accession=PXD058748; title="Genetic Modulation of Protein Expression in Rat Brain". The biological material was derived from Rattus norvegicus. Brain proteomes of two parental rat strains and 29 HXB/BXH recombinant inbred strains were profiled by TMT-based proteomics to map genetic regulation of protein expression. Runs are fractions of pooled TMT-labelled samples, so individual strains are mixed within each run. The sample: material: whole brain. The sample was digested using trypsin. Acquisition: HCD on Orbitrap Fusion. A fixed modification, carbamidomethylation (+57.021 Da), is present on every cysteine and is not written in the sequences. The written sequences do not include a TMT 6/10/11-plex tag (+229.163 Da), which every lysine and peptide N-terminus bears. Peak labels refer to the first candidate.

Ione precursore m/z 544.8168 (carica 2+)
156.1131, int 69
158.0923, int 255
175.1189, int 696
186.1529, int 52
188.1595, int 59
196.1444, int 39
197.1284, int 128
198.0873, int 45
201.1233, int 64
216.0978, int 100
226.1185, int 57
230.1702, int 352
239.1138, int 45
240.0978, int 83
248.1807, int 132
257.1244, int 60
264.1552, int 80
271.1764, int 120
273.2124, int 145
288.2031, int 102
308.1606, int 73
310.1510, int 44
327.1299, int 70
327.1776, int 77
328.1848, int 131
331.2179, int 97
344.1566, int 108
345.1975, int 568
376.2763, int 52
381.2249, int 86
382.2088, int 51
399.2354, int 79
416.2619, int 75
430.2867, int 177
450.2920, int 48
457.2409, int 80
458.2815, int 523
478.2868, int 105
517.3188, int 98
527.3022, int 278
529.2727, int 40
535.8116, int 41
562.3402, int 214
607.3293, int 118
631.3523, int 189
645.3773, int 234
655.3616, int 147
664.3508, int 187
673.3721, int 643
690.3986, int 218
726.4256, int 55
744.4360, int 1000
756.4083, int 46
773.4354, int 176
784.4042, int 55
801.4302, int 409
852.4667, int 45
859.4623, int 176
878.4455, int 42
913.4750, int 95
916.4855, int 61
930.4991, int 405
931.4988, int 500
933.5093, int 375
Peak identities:
175.1189  y1
288.2031  y2
416.2619  y3
631.3523  y5
744.4360  y6
345.1975  b1
458.2815  b2
673.3721  b4
801.4302  b5
158.0923  y1-NH3
271.1764  y2-NH3
399.2354  y3-NH3
726.4256  y6-H2O
527.3022  b3-H2O
655.3616  b4-H2O
784.4042  b5-NH3
430.2867  a2
517.3188  a3
645.3773  a4
773.4354  a5
535.8116  precursor-H2O^2
198.0873  int SQ-H2O
201.1233  int LS
216.0978  int SQ
257.1244  int QQ
344.1566  int SQQ
457.2409  int LSQQ
230.1702  intact tag
Best candidate: DLSQQIR
Confidence in the match: 0.95
PTMs: only the fixed ones
Cleavages seen: 5 of 6
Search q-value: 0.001
Protein match: Nucleoprotein TPR (Tpr, F1MA98)
Protein positions: 495-501
Taxon: Rattus norvegicus
Neutral mass: 1087.619 Da
Order not shown by the fragments: S3-Q4